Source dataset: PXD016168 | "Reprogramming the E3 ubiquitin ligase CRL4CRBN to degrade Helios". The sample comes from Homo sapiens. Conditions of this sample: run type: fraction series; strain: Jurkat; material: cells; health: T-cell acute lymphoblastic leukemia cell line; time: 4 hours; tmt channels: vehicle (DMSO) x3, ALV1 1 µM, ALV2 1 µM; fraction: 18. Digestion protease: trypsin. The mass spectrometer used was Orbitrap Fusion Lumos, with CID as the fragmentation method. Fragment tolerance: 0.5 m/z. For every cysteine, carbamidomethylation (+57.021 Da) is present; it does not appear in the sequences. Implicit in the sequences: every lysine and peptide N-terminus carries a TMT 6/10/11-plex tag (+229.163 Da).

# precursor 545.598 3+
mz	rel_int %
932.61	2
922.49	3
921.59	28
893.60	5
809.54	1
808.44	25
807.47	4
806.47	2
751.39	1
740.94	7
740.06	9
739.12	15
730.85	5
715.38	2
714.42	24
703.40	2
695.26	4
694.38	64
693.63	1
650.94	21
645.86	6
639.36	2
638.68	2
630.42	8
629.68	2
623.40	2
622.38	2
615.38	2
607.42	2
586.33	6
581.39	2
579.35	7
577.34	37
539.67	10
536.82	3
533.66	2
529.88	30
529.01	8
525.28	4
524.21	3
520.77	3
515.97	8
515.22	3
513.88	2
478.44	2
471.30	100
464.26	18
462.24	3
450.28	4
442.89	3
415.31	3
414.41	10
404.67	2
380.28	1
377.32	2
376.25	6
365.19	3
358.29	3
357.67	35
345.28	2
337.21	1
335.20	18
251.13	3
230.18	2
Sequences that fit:
1. GYEDGGIHLECR [high]
Mods: only the fixed ones | Bond coverage: 10 of 11 | Observed mass: 1633.772 Da
Peak identities: y2 (335.20); y3 (464.26); y4 (577.34); y5 (714.42); y5^2+ (357.67); y6^2+ (414.41); y7^2+ (442.89); y8^2+ (471.30); y9^2+ (529.01); b2 (450.28); b3 (579.35); b4 (694.38); b6 (808.44); b7 (921.59); b8^2+ (529.88); b9^2+ (586.33); b10^2+ (650.94); b11^2+ (730.85); precursor-H2O^3+ (539.67); b4 M+1 (695.26); y5 M+1 (715.38); b6 M+1 (809.54); b7 M+1 (922.49)